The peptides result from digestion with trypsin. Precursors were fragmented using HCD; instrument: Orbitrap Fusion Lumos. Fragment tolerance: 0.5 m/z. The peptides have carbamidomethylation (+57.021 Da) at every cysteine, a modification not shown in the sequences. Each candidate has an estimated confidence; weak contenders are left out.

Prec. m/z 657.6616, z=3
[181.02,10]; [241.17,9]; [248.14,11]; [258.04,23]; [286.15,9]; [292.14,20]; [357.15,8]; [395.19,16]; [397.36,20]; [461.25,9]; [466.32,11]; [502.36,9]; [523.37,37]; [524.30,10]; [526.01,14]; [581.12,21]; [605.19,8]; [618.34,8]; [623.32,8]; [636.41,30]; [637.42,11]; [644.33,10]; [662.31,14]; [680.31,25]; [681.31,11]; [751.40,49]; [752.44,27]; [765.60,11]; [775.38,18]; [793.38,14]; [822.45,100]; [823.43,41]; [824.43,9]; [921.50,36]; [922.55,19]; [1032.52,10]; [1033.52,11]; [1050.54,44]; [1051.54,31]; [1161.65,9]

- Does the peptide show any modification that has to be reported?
  No modifications to list.

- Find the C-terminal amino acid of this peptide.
  K = lysine.

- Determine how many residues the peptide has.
  The peptide is 18 residues long.

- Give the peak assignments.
  y2 +TK at 248.14 | y3 +F at 395.19 | y4 +A at 466.32 | y5 +G at 523.37 | y6 +L at 636.41 | y7 +D at 751.40 | y8 +A at 822.45 | y9 +V at 921.50 | y9++ at 461.25 | y10 +E at 1050.54 | b2 +YQ at 292.14 | b5 +TTE at 623.32 | b6 +G at 680.31 | b7 +I at 793.38 | b7++ at 397.36 | y6-H2O at 618.34 | b5-H2O at 605.19 | b6-H2O at 662.31 | b7-H2O at 775.38 | y10++ or b9++ at 526.01 | b9-H2O or y10-H2O at 1032.52 | y10-NH3 or b9-NH3 at 1033.52 | y5 iso1 at 524.30 | y6 iso1 at 637.42 | b6 iso1 at 681.31 | y7 iso1 at 752.44 | y8 iso1 at 823.43 | y9 iso1 at 922.55 | y10 iso1 at 1051.54

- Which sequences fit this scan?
  YQTTEGIQEVADLGAFTK
Chance of being right: 99%

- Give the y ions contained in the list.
  y2, y3, y4, y5, y6, y7, y8, y9 and y10.

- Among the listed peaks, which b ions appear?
  b2, b5, b6 and b7.

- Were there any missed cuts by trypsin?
  No, none.

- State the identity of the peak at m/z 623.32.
  At m/z 623.32: b5, corresponding to the first 5 residues (YQTTE), charge 1+.